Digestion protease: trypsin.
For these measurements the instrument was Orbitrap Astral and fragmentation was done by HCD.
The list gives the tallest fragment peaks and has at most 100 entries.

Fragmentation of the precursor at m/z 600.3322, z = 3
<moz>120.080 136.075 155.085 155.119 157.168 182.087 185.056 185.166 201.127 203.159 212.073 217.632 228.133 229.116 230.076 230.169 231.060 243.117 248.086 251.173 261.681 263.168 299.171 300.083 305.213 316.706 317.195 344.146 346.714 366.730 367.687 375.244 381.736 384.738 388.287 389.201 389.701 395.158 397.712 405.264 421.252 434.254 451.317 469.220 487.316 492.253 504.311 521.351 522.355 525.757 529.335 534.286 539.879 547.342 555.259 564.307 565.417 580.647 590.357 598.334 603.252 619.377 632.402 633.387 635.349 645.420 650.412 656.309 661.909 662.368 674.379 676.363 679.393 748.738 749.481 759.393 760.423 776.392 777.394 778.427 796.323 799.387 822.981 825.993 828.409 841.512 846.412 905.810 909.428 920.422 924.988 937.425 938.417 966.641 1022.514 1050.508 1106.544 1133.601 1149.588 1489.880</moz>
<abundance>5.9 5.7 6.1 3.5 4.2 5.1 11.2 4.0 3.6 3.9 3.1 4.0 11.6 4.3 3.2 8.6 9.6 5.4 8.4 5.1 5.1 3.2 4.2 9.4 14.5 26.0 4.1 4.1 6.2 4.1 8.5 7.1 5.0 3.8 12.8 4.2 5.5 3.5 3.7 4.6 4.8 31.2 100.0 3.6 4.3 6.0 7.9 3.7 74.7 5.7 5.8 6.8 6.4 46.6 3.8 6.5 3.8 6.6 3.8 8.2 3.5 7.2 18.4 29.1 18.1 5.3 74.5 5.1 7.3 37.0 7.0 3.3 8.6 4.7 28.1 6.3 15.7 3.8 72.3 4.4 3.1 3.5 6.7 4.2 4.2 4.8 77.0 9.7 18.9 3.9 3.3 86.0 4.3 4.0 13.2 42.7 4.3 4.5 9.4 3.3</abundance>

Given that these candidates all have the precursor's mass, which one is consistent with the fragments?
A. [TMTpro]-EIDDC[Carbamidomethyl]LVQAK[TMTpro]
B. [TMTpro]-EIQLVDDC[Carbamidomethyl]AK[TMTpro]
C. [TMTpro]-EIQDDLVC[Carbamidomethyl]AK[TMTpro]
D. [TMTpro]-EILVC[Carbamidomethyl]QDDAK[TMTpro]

Chosen: A ([TMTpro]-EIDDC[Carbamidomethyl]LVQAK[TMTpro]). Match counts for b and y ions: 13 for A, 5 for B, 5 for C and 5 for D.

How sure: high
Fragment assignments: 451.32 is y1 | 937.43 is b5 | 522.36 is y2 | 650.41 is y3 | 777.39 is b4 | 547.34 is b2 | 1050.51 is b6 | 662.37 is b3 | 434.25 is b1 | 633.39 is y3-17 | 749.48 is y4 | 909.43 is a5 | 632.40 is y3-18 | 305.21 is cleaved tag | 1022.51 is a6 | 228.13 is VQ internal | 231.06 is DD internal | 1149.59 is b7 | 375.24 is y4^2+ | 759.39 is b4-18 | 529.34 is b2-18 | 261.68 is y2^2+ | 229.12 is ID internal | 299.17 is VQA internal | 317.20 is y3-17^2+ | 344.15 is IDD internal | 366.73 is y4-17^2+